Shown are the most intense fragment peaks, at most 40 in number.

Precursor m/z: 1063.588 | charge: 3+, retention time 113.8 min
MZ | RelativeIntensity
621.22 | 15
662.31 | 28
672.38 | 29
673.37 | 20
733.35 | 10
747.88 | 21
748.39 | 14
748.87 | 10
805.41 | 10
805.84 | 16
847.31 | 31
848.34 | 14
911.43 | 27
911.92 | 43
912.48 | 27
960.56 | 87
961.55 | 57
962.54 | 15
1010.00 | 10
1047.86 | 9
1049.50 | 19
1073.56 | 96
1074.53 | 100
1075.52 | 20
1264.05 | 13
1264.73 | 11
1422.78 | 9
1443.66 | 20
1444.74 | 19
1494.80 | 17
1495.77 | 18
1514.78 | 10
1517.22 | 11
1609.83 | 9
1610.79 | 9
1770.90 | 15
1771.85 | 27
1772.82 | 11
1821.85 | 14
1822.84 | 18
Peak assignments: y6 (672.38); y10 (1495.77); y10++ (748.39); y11++ (805.84); y13 (1822.84); y13++ (911.92); y15++ (1010.00); y20++ (1264.05); b3 (662.31); b4 (733.35); b6 (960.56); b7 (1073.56); b20++ (1422.78); y16-H2O++ (1049.50); b5 or b13++ (847.31)
Putative peptide: [+304.2071]-IEDANLIPPVPDDK[+304.2071]FQ[+0.9840]DLVDAVR
Conf.: low
Runners-up: [+304.2071]-IEDAN[+0.9840]LIPPVPDDK[+304.2071]FQDLVDAVR [very low]; [+304.2071]-IEDANLIPPVPDDK[+304.2071]FQDLVDAVR picked at isotope +1 [very low]
Neutral mass: 3187.742 Da

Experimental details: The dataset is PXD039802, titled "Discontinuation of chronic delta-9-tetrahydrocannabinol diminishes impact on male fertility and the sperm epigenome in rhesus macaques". Taxonomy: Macaca mulatta. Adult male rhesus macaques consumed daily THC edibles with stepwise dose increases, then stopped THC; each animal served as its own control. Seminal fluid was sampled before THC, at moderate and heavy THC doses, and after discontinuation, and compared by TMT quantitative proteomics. The proteins were cleaved with trypsin. These spectra were measured on Orbitrap Fusion. Expect fragment mass errors of up to 0.5 m/z.